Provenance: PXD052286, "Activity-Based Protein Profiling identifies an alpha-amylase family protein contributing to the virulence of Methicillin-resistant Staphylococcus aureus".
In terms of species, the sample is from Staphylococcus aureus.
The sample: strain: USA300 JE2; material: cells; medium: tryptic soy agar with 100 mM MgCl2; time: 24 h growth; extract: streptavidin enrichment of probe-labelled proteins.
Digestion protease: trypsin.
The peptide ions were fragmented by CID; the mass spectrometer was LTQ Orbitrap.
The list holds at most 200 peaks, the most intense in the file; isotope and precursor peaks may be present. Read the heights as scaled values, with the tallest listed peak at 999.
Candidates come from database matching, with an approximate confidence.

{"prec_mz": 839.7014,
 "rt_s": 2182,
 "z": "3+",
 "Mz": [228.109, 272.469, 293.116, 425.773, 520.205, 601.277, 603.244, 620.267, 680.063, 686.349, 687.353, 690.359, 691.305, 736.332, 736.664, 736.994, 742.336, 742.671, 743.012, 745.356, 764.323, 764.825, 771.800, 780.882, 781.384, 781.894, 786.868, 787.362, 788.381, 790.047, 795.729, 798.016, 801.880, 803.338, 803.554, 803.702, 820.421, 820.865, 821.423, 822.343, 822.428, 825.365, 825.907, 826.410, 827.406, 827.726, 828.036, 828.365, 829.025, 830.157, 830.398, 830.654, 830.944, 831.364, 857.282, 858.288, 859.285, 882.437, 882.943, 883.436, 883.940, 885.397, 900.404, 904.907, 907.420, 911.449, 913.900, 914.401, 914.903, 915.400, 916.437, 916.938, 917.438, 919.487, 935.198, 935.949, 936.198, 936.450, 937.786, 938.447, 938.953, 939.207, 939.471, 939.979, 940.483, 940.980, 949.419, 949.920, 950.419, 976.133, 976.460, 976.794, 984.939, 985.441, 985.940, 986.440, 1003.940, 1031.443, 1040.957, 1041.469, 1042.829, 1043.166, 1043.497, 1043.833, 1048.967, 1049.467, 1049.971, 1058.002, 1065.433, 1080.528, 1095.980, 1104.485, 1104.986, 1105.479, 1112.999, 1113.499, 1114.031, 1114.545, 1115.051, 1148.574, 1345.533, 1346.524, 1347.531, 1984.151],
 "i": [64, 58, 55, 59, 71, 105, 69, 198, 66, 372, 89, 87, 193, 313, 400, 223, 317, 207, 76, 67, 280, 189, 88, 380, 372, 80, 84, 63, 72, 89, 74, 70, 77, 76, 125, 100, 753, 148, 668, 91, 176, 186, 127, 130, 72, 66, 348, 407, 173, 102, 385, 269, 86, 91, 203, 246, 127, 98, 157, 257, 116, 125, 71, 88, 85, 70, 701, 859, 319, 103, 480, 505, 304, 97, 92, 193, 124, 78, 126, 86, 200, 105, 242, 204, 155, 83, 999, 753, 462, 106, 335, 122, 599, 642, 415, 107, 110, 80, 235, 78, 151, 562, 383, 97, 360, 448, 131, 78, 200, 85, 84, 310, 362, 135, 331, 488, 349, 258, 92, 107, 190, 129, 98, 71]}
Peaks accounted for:
| m/z | ion |
|---|---|
| 601.277 | y5 |
| 803.338 | y7 +SD |
| 1065.433 | y9 +DF |
| 764.323 | y13(2+) |
| 820.865 | y14(2+) +L |
| 885.397 | y15(2+) +E |
| 913.900 | y16(2+) +G |
| 949.419 | y17(2+) +A |
| 984.939 | y18(2+) +A |
| 1048.967 | y19(2+) +Q |
| 1112.999 | y20(2+) +Q |
| 742.336 | y20(3+) |
| 293.116 | b2 +YE |
| 620.267 | b5 +QQA |
| 691.305 | b6 +A |
| 1104.485 | y20-NH3(2+) |
| 603.244 | b5-NH3 |
| 742.671 | y20(3+) iso1 |
| 743.012 | y20(3+) iso2 |
| 764.825 | y13(2+) iso1 |
| 914.401 | y16(2+) iso1 |
| 914.903 | y16(2+) iso2 |
| 915.400 | y16(2+) iso3 |
| 949.920 | y17(2+) iso1 |
| 950.419 | y17(2+) iso2 |
| 985.441 | y18(2+) iso1 |
| 985.940 | y18(2+) iso2 |
| 986.440 | y18(2+) iso3 |
| 1049.467 | y19(2+) iso1 |
| 1049.971 | y19(2+) iso2 |
| 1104.986 | y20-NH3(2+) iso1 |
| 1105.479 | y20-NH3(2+) iso2 |
| 1113.499 | y20(2+) iso1 |
Proposed peptide: YEQQAAGELEYAVDFSDMDHAK
Reliability: 99%
Other possibilities: n/a
Chemical formula: C109H157N27O40S | Calculated monoisotopic mass: 2516.0802 Da | Matched intensity: 40% | Backbone bonds with an ion: 11 of 21 | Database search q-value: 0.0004 | Measured neutral mass: 2516.082 Da | Order not shown by the fragments: Y1-E2, E10-V13, D14-F15, S16-D17, M18-K22